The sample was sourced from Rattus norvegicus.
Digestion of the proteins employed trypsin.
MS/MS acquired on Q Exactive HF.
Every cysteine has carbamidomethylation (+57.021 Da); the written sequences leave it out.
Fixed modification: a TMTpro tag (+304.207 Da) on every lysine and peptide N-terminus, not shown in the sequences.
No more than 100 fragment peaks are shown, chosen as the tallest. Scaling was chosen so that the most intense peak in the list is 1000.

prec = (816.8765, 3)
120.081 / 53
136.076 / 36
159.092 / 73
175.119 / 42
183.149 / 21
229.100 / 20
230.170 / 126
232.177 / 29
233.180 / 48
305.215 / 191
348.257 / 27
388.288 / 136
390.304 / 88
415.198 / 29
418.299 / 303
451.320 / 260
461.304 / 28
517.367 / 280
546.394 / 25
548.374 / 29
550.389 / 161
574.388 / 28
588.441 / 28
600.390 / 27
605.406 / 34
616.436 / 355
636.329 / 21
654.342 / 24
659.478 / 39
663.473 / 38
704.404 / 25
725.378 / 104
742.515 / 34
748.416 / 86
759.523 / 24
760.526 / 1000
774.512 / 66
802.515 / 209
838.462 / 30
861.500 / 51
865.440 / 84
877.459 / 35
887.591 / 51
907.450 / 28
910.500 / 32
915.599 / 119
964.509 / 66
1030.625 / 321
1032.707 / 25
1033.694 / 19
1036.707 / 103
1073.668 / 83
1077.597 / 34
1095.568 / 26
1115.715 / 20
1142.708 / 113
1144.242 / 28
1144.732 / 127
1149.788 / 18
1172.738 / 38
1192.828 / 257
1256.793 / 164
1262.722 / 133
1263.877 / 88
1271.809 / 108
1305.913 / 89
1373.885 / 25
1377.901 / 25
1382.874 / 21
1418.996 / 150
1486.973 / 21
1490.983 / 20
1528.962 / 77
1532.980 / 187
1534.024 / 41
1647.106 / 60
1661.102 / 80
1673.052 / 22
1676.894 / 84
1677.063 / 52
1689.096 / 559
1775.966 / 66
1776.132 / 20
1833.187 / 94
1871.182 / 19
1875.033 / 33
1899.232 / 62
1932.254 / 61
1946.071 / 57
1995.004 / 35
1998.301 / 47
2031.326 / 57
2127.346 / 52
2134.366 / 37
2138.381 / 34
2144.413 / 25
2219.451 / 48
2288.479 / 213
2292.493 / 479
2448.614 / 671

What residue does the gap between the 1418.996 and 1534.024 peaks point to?
gap=115.028; residue=aspartate (D); residue mass=115.027

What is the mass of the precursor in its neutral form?
Evaluating 3 × (m/z − 1.00728) gives 2447.608 Da.

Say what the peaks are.
451.320 [y1+], 550.389 [y2+], 663.473 [y3+], 760.526 [y4+], 1192.828 [y5+], 1305.913 [y6+], 1418.996 [y7+], 1534.024 [y8+], 1647.106 [y9+], 1833.187 [y10+], 1932.254 [y11+], 2031.326 [y12+], 418.299 [b1+], 517.367 [b2+], 616.436 [b3+], 802.515 [b4+], 915.599 [b5+], 1030.625 [b6+], 1256.793 [b8+], 1689.096 [b9+], 1899.232 [b11+], 1998.301 [b12+], 742.515 [y4-H2O+], 390.304 [a1+], 588.441 [a3+], 1661.102 [a9+], 2448.614 [precursor+], 415.198 [int. WLD], 546.394 [int. LK], 659.478 [int. LLK], 159.092 [imm. W], 305.215 [whole tag]

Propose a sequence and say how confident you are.
1) IVVWLDLLKPIVK - confident

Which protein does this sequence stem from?
FERM, ARHGEF and pleckstrin domain-containing protein 1 (Farp1, F1LYQ8), residues 91 to 103.

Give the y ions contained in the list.
y1, y2, y3, y4, y5, y6, y7, y8, y9, y10, y11 and y12.